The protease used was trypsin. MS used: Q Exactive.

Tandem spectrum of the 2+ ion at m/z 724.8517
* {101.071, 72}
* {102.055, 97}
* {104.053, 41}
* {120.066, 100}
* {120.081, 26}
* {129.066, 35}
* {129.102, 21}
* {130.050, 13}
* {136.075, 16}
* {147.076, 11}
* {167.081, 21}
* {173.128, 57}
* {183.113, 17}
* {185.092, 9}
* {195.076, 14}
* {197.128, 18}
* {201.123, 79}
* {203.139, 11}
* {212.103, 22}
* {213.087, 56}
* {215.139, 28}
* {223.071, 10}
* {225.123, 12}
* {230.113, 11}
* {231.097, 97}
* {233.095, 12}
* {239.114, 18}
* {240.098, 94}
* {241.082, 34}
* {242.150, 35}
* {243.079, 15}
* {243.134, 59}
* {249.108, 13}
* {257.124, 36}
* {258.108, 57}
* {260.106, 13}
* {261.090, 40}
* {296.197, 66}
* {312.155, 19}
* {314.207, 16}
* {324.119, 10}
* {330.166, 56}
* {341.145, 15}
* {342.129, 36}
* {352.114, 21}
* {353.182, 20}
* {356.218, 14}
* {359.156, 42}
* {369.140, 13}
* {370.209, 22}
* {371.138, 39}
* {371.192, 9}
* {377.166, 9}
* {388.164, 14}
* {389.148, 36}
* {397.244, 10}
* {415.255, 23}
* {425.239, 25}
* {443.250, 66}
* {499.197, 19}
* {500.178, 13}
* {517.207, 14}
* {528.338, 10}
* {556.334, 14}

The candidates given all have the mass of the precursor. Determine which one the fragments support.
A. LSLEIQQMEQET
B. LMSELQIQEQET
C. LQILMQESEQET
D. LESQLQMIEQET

Best fit: A

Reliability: very strong, 99%
Marked peaks:
- immonium Q, 101.071
- y(1)-H2O, 102.055
- immonium M, 104.053
- y(1), 120.066
- a(2), 173.128
- b(2)-H2O, 183.113
- b(2), 201.123
- y(2)-H2O, 231.097
- y(2), 249.108
- b(3)-H2O, 296.197
- int SLE-H2O, 312.155
- b(3), 314.207
- int SLE, 330.166
- int EIQ-H2O, 353.182
- int LEI, 356.218
- y(3)-H2O, 359.156
- int IQQ, 370.209
- int QME-H2O, 371.138
- int EIQ, 371.192
- y(3), 377.166
- int QQM, 388.164
- int QME, 389.148
- a(4), 415.255
- b(4)-H2O, 425.239
- b(4), 443.250
- int QQME, 517.207
- a(5), 528.338
- b(5), 556.334